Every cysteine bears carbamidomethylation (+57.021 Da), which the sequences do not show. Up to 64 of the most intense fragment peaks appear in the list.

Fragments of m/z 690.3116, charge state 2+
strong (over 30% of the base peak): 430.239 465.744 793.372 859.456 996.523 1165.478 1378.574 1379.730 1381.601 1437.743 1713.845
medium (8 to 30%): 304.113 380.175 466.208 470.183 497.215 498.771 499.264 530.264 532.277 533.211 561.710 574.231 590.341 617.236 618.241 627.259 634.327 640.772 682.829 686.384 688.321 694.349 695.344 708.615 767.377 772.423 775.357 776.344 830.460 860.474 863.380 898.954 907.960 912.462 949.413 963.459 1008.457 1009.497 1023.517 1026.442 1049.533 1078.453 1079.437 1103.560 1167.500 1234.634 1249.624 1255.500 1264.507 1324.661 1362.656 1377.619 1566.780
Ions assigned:
y5	688.321
y6	775.357
y8	949.413
y9	1078.453
y10	1165.478
y8-H2O²⁺	466.208
y10-H2O²⁺	574.231
Peptide candidates: {"TLSESSSCFFSK": 0.90}
Modified residues: only the fixed ones | Precursor error: +0.8 ppm | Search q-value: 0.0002 | Protein match: Cation channel sperm-associated auxiliary subunit beta (Catsperb, A2RTF1) | Residues: 323-334 | Organism: Mus musculus | Observed mass: 1378.609 Da | Residues the ladder does not order: T1-L2, C8-K12

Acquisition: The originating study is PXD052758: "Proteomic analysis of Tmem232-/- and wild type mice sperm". The sample comes from Mus musculus. Sample details: material: sperm from caudal epididymis; time: 8 weeks old; multiplexed genotypes: Tmem232 knockout and wild type. Digested with trypsin. The instrument in this experiment was timsTOF Pro. Peaks come from MaxQuant's processed lists, in which most multiply charged fragments are given as 1+.